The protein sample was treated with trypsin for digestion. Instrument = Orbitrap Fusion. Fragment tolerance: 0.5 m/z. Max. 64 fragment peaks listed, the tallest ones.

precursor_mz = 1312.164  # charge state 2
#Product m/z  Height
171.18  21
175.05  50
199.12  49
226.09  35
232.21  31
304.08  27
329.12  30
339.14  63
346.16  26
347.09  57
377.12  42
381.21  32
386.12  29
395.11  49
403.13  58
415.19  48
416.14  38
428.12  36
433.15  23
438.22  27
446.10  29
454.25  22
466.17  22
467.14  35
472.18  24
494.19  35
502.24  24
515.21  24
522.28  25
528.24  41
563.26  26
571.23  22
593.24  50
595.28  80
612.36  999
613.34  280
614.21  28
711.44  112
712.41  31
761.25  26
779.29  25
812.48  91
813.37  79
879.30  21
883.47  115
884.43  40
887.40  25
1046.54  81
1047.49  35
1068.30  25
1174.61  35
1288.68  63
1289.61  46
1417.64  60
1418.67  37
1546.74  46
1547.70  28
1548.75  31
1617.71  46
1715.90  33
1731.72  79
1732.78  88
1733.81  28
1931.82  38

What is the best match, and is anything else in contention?
VVFSC[+57.0215]VSINAEENQYATVPQIVR (99%)

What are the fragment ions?
175.05 y1+, 515.21 y4+, 612.36 y5+, 711.44 y6+, 812.48 y7+, 883.47 y8+, 1046.54 y9+, 1174.61 y10+, 1288.68 y11+, 1417.64 y12+, 1546.74 y13+, 1617.71 y14+, 1731.72 y15+, 1931.82 y17+, 199.12 b2+, 346.16 b3+, 433.15 b4+, 593.24 b5+, 779.29 b7+, 595.28 y5-NH3+, 329.12 b3-NH3+, 415.19 b4-H2O+, 761.25 b7-H2O+, 171.18 a2+, 613.34 y5+ 13C, 712.41 y6+ 13C, 884.43 y8+ 13C, 1047.49 y9+ 13C, 1289.61 y11+ 13C, 1418.67 y12+ 13C, 1547.70 y13+ 13C, 1732.78 y15+ 13C